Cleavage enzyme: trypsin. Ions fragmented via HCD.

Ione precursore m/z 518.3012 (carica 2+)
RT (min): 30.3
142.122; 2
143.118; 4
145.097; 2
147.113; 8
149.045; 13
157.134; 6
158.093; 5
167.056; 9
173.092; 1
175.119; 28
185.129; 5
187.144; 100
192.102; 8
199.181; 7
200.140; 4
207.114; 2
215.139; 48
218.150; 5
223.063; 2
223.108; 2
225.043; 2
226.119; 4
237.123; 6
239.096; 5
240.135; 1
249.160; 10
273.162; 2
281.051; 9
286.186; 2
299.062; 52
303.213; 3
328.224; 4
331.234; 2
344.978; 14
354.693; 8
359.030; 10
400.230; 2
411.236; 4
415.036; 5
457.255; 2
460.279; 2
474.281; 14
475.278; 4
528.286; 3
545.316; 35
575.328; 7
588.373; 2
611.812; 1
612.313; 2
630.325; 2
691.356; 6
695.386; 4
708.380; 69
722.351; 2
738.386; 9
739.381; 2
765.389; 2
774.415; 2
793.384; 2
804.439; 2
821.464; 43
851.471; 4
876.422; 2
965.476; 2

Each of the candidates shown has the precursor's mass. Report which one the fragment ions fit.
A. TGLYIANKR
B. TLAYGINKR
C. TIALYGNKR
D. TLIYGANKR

D, which is TLIYGANKR.

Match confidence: 90%
Alternatives: TLIYAGNKR, 5%
Assignments (first sequence):
- y1-NH3, 158.093
- y1, 175.119
- a2, 187.144
- b2, 215.139
- y5(2+), 273.162
- y2-NH3, 286.186
- y2, 303.213
- b3, 328.224
- y6(2+), 354.693
- y3-NH3, 400.230
- y7(2+), 411.236
- y5-NH3, 528.286
- y5, 545.316
- y6-NH3, 691.356
- y6, 708.380
- y7-NH3, 804.439
- y7, 821.464